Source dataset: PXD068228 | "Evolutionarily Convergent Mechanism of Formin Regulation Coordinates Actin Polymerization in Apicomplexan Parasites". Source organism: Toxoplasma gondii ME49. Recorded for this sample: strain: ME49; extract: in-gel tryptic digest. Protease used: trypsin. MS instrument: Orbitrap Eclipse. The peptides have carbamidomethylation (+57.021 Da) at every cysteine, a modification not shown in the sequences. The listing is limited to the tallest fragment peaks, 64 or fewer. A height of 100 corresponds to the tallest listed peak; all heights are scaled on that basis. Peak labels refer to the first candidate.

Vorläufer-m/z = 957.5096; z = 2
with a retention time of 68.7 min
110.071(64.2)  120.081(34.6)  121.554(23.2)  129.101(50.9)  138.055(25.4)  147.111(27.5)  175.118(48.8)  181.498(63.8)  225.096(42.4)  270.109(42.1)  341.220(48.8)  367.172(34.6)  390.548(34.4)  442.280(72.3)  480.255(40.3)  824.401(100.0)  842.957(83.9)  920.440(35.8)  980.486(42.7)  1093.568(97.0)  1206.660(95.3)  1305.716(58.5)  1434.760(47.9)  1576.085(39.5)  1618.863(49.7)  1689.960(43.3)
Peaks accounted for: {"175.118": "y1+", "442.280": "y4+", "1206.660": "y11+", "1305.716": "y12+", "1434.760": "y13+", "1618.863": "y15+", "1689.960": "y16+", "225.096": "b2+", "367.172": "b4+", "480.255": "b5+", "1093.568": "b11+", "110.071": "Imm-H"}
Suggested sequence: HSAALEVLGQSEHLPGLR
ID confidence: near certain
Precursor error: -3.8 ppm
Bond coverage: 9 of 17
Species: Toxoplasma gondii
Measured neutral mass: 1913.005 Da
Order taken from the database: H1-S2, L8-S11, E12-L14, P15-L17